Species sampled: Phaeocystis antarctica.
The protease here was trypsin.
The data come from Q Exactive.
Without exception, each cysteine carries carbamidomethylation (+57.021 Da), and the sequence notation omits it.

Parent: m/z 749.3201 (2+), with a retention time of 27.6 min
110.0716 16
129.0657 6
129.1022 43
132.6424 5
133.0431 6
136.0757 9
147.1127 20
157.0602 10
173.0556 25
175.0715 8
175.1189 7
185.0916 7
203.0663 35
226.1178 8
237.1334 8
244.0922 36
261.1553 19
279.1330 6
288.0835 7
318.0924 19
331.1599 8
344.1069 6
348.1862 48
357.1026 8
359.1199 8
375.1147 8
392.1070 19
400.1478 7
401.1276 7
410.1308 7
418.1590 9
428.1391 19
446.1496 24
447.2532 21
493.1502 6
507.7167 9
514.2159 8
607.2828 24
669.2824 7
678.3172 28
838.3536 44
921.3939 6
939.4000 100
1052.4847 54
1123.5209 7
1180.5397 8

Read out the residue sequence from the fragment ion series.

Neutral precursor mass: 1496.626 Da, from m/z 749.3201 at charge 2+.

Take water plus a proton (19.018) as the start and read the y series from the C-terminus:
y1 147.1127: +128.0949 = K
y2 261.1553: +114.0426 = N
y3 348.1862: +87.0309 = S
y4 447.2532: +99.0670 = V
y5 607.2828: +160.0296 = C(+57.02)
y6 678.3172: +71.0344 = A
y7 838.3536: +160.0364 = C(+57.02)
y8 939.4000: +101.0464 = T
y9 1052.4847: +113.0847 = L/I
y10 1123.5209: +71.0362 = A
y11 1180.5397: +57.0188 = G
Spacing between the final y ion and MH+: 317.09 = an unresolved gap

b ladder, starting at 1.007 for a proton, read from the N-terminus:
b2 203.0663: +202.0590 = a gap that could be A + M, or D + S
b3 318.0924: +115.0261 = D
b4 375.1147: +57.0223 = G
b5 446.1496: +71.0349 = A

Reading, N- to C-terminus: <gap 202.0590>DGALTCACVSNK (unresolved stretches are given as masses). Leu and Ile weigh the same, so both are written L.

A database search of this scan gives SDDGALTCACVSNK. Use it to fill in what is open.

SD accounts for the 202.0590 gap (calc. 202.059).
Calculated mass 1496.624 Da; observed 1496.626 Da.

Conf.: 0.99
Matched peaks:
129.0657 → internal-GA
129.1022 → y1-H2O+
133.0431 → immonium C(cam)
147.1127 → y1+
173.0556 → internal-DG
175.0715 → a2+
203.0663 → b2+
244.0922 → internal-DGA
261.1553 → y2+
288.0835 → internal-DDG
318.0924 → b3+
331.1599 → y3-NH3+
348.1862 → y3+
357.1026 → b4-H2O+
359.1199 → internal-DDGA
375.1147 → b4+
392.1070 → internal-CAC
418.1590 → a5+
428.1391 → b5-H2O+
446.1496 → b5+
447.2532 → y4+
493.1502 → internal-TCAC
607.2828 → y5+
678.3172 → y6+
838.3536 → y7+
921.3939 → y8-H2O+
939.4000 → y8+
1052.4847 → y9+
1123.5209 → y10+
1180.5397 → y11+